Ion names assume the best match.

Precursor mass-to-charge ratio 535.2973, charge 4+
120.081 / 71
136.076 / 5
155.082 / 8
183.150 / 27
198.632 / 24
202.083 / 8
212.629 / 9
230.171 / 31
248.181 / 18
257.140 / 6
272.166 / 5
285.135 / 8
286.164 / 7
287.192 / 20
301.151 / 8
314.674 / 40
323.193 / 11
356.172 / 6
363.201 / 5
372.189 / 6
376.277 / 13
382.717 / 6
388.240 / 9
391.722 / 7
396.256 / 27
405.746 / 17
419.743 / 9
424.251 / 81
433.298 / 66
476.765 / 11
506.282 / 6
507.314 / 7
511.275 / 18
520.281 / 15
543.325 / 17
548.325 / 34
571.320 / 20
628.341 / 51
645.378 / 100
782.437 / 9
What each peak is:
  645.378 y4
  424.251 b2
  120.081 imm. F
  433.298 y2
  628.341 b4
  314.674 b4^2
  548.325 y3
  230.171 whole tag
  396.256 a2
  571.320 b3
  287.192 b1
  511.275 b8-H2O^2
  543.325 a3
  520.281 b8^2
  376.277 y1
  476.765 b7^2
  323.193 y4^2
  782.437 y5
  419.743 b6^2
  212.629 b2^2
  301.151 internal NSV
  155.082 internal GP
  285.135 internal HF
  202.083 internal NS
  286.164 b3^2
  391.722 y5^2
  356.172 internal AFH
  372.189 internal NSVA
  257.140 internal HF-CO
  382.717 y5-H2O^2
  363.201 b5^2
Proposed peptide: (+229.16)-GHFGPINSVAFHPDGK(+229.16) (0.99)
Modified residues: a TMT 6/10/11-plex tag on the N-terminus and a TMT 6/10/11-plex tag on K16
Elemental formula: C93[13C]8H150N24[15N]2O25
Mass error: +5.9 ppm
Explained intensity: 86%
Backbone bonds with an ion: 13 of 15
Taxon: Mus musculus
Measured neutral mass: 2137.160 Da
Order not shown by the fragments: V9-F11

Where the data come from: Sample species: Mus musculus. Mouse model of Parkinson disease expressing A53T alpha-synuclein was compared with the same model carrying a mild mitochondrial protein import clogger (Ant1 mutant). Detergent-insoluble fractions of spinal cord were analysed by TMT proteomics to find co-aggregating mitochondrial proteins. Experimental condition: material: spinal cord, Triton X-100 insoluble fraction; extract: 0.5% Triton X-100 insoluble fraction. The proteins were cleaved with trypsin. Source instrument: Orbitrap Fusion Lumos.